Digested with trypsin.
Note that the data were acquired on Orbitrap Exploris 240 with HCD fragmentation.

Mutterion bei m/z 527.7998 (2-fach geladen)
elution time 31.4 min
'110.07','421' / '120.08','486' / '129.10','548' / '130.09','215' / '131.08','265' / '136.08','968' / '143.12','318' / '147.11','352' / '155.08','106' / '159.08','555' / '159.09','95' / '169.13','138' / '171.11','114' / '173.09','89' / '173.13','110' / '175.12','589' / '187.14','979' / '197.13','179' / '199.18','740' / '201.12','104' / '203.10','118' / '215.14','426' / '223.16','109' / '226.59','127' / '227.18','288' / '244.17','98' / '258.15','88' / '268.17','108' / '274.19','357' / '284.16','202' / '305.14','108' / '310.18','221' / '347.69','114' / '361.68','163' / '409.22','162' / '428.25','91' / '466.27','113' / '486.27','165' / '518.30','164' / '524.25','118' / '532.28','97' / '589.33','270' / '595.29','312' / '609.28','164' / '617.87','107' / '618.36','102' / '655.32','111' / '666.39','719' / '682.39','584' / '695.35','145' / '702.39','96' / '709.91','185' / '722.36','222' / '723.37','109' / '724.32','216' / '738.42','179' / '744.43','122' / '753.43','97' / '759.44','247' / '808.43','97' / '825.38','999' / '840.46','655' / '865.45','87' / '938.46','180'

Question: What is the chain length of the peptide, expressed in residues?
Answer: The peptide is 10 residues long.

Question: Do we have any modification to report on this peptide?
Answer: No modification to report.

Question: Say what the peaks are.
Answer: 175.12 y1 +R | 274.19 y2 +V | 486.27 y4 +PD | 682.39 y6 +PV | 753.43 y7 +A | 840.46 y8 +S | 215.14 b2 +TL | 666.39 b7 | 197.13 b2-H2O | 284.16 b3-H2O | 187.14 a2 | 268.17 int(APV)

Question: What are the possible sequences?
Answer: TLSAPVPDVR
Assignment confidence: 0.99

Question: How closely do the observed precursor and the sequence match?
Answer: Using the theoretical m/z of 527.7982, one obtains an error of +3.0 ppm.

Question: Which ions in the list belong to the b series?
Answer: b2 and b7.

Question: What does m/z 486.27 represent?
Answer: m/z 486.27 corresponds to y4, i.e. the last 4 residues (PDVR), charge 1+.